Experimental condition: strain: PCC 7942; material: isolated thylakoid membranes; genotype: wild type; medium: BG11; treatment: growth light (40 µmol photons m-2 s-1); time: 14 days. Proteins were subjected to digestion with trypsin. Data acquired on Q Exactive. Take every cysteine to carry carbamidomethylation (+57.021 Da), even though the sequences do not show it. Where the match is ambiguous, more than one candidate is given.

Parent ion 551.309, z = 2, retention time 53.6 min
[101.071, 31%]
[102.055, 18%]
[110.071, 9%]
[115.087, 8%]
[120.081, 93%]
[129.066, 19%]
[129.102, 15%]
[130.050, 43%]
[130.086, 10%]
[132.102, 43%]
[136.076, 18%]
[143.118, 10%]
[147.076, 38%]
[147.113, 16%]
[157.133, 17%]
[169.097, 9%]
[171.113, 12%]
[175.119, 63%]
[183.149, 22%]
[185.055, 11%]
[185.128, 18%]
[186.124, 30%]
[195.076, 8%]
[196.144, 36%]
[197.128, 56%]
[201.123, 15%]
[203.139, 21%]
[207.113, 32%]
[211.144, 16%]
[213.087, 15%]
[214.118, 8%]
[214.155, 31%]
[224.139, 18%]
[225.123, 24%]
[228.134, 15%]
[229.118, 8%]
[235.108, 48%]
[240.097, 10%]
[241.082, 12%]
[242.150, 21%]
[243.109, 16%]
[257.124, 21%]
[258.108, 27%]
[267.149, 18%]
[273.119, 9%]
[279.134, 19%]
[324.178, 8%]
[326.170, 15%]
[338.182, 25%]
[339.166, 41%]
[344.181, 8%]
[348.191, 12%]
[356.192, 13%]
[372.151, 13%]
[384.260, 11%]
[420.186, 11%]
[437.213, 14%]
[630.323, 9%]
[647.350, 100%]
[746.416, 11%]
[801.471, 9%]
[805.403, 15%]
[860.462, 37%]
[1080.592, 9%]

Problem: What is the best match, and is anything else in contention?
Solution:
#1 QLNVPLFDR: 0.99

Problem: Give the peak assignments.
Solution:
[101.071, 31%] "a(1)"
[102.055, 18%] "?"
[110.071, 9%] "?"
[115.087, 8%] "?"
[120.081, 93%] "F immonium"
[129.066, 19%] "?"
[129.102, 15%] "?"
[130.050, 43%] "?"
[130.086, 10%] "?"
[132.102, 43%] "?"
[136.076, 18%] "?"
[143.118, 10%] "?"
[147.076, 38%] "?"
[147.113, 16%] "?"
[157.133, 17%] "?"
[169.097, 9%] "?"
[171.113, 12%] "?"
[175.119, 63%] "y(1)"
[183.149, 22%] "?"
[185.055, 11%] "?"
[185.128, 18%] "?"
[186.124, 30%] "?"
[195.076, 8%] "?"
[196.144, 36%] "?"
[197.128, 56%] "?"
[201.123, 15%] "?"
[203.139, 21%] "?"
[207.113, 32%] "?"
[211.144, 16%] "?"
[213.087, 15%] "?"
[214.118, 8%] "?"
[214.155, 31%] "a(2)"
[224.139, 18%] "b(2)-H2O"
[225.123, 24%] "b(2)-NH3"
[228.134, 15%] "?"
[229.118, 8%] "?"
[235.108, 48%] "?"
[240.097, 10%] "?"
[241.082, 12%] "?"
[242.150, 21%] "b(2)"
[243.109, 16%] "?"
[257.124, 21%] "?"
[258.108, 27%] "?"
[267.149, 18%] "?"
[273.119, 9%] "y(2)-NH3"
[279.134, 19%] "?"
[324.178, 8%] "y(5)^2"
[326.170, 15%] "?"
[338.182, 25%] "b(3)-H2O"
[339.166, 41%] "b(3)-NH3"
[344.181, 8%] "?"
[348.191, 12%] "?"
[356.192, 13%] "b(3)"
[372.151, 13%] "?"
[384.260, 11%] "?"
[420.186, 11%] "y(3)-NH3"
[437.213, 14%] "y(3)"
[630.323, 9%] "y(5)-NH3"
[647.350, 100%] "y(5)"
[746.416, 11%] "y(6)"
[801.471, 9%] "?"
[805.403, 15%] "?"
[860.462, 37%] "y(7)"
[1080.592, 9%] "?"

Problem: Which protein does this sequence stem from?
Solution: A LysR family protein (rbcR, Q99QJ5), residues 47 to 55; the same sequence is also encoded elsewhere (other genes: 1).

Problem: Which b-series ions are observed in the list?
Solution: b2 and b3.

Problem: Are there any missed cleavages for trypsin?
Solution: Missed sites: 0.

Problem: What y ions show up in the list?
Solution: y1, y3, y5, y6 and y7.